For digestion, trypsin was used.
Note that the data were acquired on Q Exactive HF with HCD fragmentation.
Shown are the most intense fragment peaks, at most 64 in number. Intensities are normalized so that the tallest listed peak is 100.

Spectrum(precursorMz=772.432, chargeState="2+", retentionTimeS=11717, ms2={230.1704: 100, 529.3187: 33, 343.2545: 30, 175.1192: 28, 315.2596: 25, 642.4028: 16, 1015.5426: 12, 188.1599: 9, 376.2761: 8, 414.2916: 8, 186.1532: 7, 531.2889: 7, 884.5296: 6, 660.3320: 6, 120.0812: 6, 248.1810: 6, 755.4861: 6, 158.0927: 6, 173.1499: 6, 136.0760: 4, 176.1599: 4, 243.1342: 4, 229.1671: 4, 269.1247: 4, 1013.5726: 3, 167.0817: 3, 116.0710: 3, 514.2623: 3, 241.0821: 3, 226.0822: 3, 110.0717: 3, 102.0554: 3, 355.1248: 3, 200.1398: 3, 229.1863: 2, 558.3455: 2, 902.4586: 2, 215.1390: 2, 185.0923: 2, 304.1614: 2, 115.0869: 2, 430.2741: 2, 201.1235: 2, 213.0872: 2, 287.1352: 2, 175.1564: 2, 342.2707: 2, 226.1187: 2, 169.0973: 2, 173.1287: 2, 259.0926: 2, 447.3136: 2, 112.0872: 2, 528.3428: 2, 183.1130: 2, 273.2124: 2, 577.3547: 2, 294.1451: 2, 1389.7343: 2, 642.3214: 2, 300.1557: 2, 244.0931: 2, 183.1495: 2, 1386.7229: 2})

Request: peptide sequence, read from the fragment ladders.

Precursor m/z 772.432, charge 2+, neutral mass 1542.849 Da.

Reading from the C-terminal end, the y series starts at water plus a proton (19.018):
y1 175.1192: +156.1014 = R
y2 304.1614: +129.0422 = E
y4 531.2889: +227.1275 = a gap consistent with A + R, or L/I + N, or Q + V
y5 660.3320: +129.0431 = E
y7 902.4586: +242.1266 = a gap consistent with E + L/I
y8 1015.5426: +113.0840 = L/I
From the last y ion up to MH+: 528.31 = a gap consistent with L/I + W, after taking off the terminal +229.16

b series (read from the N-terminus; start 1.007, a proton):
b1 343.2545: +342.2472 = L/I with the terminal +229.16
b2 414.2916: +71.0371 = A
b3 529.3187: +115.0271 = D
b4 642.4028: +113.0841 = L/I
b5 755.4861: +113.0833 = L/I
b6 884.5296: +129.0435 = E
b7 1013.5726: +129.0430 = E

What the steps support is [TMT6plex]-LADLLEE<227.1275>ER; they leave the rest open. L = Leu or Ile.

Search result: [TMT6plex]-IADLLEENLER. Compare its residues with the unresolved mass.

227.1275: NL, 227.127 by calculation
Its calculated mass is 1542.846 Da, and the precursor gives 1542.849.

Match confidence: 99%
Ions assigned: 102.0554 immonium E, 112.0872 immonium R-NH3, 158.0927 y1-NH3, 175.1192 y1, 215.1390 LE-CO internal, 226.0822 EN-H2O internal, 230.1704 tag ion, 241.0821 EE-H2O internal, 243.1342 LE internal, 244.0931 EN internal, 259.0926 EE internal, 287.1352 y2-NH3, 300.1557 ADL internal, 304.1614 y2, 315.2596 a1, 343.2545 b1, 414.2916 b2, 514.2623 y4-NH3, 529.3187 b3, 531.2889 y4, 642.3214 y5-H2O, 642.4028 b4, 660.3320 y5, 755.4861 b5, 884.5296 b6, 902.4586 y7, 1013.5726 b7, 1015.5426 y8